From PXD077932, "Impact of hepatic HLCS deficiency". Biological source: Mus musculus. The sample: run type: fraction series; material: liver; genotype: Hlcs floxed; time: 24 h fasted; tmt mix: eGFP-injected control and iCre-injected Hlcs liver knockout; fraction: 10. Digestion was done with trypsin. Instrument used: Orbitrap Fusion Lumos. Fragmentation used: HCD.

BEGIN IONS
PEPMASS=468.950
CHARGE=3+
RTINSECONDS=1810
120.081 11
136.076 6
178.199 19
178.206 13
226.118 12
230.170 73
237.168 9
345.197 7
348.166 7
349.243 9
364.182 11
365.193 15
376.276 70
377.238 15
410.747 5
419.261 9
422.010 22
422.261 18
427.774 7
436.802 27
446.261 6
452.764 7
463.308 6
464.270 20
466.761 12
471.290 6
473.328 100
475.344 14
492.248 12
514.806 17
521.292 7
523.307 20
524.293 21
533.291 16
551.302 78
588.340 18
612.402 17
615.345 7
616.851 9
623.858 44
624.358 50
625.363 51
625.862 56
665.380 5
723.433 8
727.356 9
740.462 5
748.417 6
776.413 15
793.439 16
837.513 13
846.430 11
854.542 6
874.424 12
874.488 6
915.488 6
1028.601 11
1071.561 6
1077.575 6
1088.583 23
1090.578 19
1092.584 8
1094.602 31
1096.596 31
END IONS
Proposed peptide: (tmt)-FSSPQRPK(tmt) (prob. 99%)
Calculated monoisotopic mass: 1403.8291 Da; Intensity explained: 46%; Bonds covered: 6 of 7; From protein: Carboxylesterase 1F (Ces1f, Q91WU0); Position in protein: 453-460; Measured neutral mass: 1403.828 Da; Order not fixed by the main ion series: P4-Q5
Fragment ions: {"120.081": "imm(F)", "230.170": "intact tag", "237.168": "y2²⁺", "349.243": "a1", "376.276": "y1", "377.238": "b1", "419.261": "y5-NH3²⁺", "427.774": "y5²⁺", "446.261": "b2-H2O", "464.270": "b2", "466.761": "b6²⁺", "471.290": "y6²⁺", "473.328": "y2", "514.806": "y7²⁺", "523.307": "a3", "533.291": "b3-H2O", "551.302": "b3", "612.402": "y3-NH3", "740.462": "y4-NH3", "748.417": "a5", "776.413": "b5", "837.513": "y5-NH3", "854.542": "y5", "915.488": "b6-NH3", "1028.601": "y7"}